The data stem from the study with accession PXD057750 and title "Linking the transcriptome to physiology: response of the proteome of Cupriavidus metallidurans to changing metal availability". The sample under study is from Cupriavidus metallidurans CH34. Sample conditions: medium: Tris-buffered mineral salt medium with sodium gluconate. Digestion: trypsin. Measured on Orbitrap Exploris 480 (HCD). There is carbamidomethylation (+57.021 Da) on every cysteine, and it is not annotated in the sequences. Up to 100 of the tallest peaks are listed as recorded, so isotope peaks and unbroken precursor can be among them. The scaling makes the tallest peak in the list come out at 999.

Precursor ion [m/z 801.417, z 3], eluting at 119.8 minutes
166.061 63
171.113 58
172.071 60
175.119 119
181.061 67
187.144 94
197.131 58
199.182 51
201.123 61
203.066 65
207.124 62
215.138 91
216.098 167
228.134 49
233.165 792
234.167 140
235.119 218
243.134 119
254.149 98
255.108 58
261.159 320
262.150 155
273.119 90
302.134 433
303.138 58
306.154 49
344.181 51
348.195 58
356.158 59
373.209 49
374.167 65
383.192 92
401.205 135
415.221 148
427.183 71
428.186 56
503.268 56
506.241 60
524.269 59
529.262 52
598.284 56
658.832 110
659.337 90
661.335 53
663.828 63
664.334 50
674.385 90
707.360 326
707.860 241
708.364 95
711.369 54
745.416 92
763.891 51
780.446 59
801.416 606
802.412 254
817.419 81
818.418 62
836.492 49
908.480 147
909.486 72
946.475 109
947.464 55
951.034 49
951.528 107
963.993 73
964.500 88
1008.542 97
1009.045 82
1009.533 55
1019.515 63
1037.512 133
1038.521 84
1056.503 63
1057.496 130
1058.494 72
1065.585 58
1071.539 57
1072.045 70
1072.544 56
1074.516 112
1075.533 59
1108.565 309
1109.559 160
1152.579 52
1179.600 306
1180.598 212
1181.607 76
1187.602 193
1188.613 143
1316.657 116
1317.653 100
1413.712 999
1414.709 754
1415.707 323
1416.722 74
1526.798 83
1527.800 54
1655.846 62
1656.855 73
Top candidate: FLSQGTIEIPHAAEYAGLLESR - high
PTMs: none | Molecular formula: C108H168N28O34 | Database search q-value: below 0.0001 | Protein match: Glycine--tRNA ligase beta subunit (glyS, Q1LR94) | Position in protein: 206-227 | Order not shown by the fragments: F1-L2, G5-I7, G17-E20
Assignments: internal-GL (171.113) | y1 (175.119) | internal-TI-CO (187.144) | internal-LS (201.123) | internal-PH-CO (207.124) | internal-TI (215.138) | internal-SQ (216.098) | a2 (233.165) | a2 iso1 (234.167) | internal-PH (235.119) | internal-IE (243.134) | internal-SQG-H2O (255.108) | b2 (261.159) | y2 (262.150) | internal-SQG (273.119) | internal-PHA (306.154) | internal-TIE (344.181) | b3 (348.195) | y7^2 (373.209) | y3-NH3 (374.167) | internal-GTIE (401.205) | y12^2 (658.832) | y12^2 iso1 (659.337) | y6 (674.385) | y13^2 (707.360) | y13^2 iso1 (707.860) | y13^2 iso2 (708.364) | y7 (745.416) | y14^2 (763.891) | p^3 (801.416) | y8 (908.480) | y8 iso1 (909.486) | y18^2 (963.993) | y18^2 iso1 (964.500) | y9-H2O (1019.515) | y9 (1037.512) | y9 iso1 (1038.521) | y20^2 (1071.539) | y20^2 iso1 (1072.045) | y20^2 iso2 (1072.544) | y10 (1108.565) | y10 iso1 (1109.559) | y11 (1179.600) | y11 iso1 (1180.598) | y11 iso2 (1181.607) | y12 (1316.657) | y12 iso1 (1317.653) | y13 (1413.712) | y13 iso1 (1414.709) | y13 iso2 (1415.707) | y13 iso3 (1416.722) | y14 (1526.798) | y14 iso1 (1527.800) | y15 (1655.846) | y15 iso1 (1656.855)